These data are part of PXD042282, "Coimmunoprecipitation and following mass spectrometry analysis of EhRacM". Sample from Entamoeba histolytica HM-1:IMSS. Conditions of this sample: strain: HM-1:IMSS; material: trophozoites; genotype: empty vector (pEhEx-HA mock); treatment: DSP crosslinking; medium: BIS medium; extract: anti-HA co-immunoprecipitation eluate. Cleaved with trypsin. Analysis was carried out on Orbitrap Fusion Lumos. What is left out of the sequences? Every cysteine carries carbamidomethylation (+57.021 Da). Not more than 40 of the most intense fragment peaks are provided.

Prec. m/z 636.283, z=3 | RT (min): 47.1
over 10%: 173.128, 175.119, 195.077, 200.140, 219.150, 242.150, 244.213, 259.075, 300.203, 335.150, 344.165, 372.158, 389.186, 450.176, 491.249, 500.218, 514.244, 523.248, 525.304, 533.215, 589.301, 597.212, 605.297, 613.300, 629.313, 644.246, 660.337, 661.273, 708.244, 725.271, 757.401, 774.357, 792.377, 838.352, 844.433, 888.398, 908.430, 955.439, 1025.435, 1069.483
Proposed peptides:
- KLEEEYYNIQM[+15.9949]DCR	99%
PTMs: oxidation on M11
Matched intensity: 41%
Taxon: Entamoeba histolytica
Precursor neutral mass: 1905.827 Da
Residues the ladder does not order: K1-E5
Fragment assignments: 335.150 [y2]; 792.377 [b6]; 725.271 [y5]; 661.273 [y5-CH4SO]; 597.212 [y4]; 1069.483 [b8]; 955.439 [b7]; 774.357 [y6-CH4SO]; 629.313 [b5]; 533.215 [y4-CH4SO]; 450.176 [y3]; 175.119 [y1]; 888.398 [y7-CH4SO]; 708.244 [y5-NH3]; 389.186 [internal-IQM[+15.9949]]; 838.352 [y6]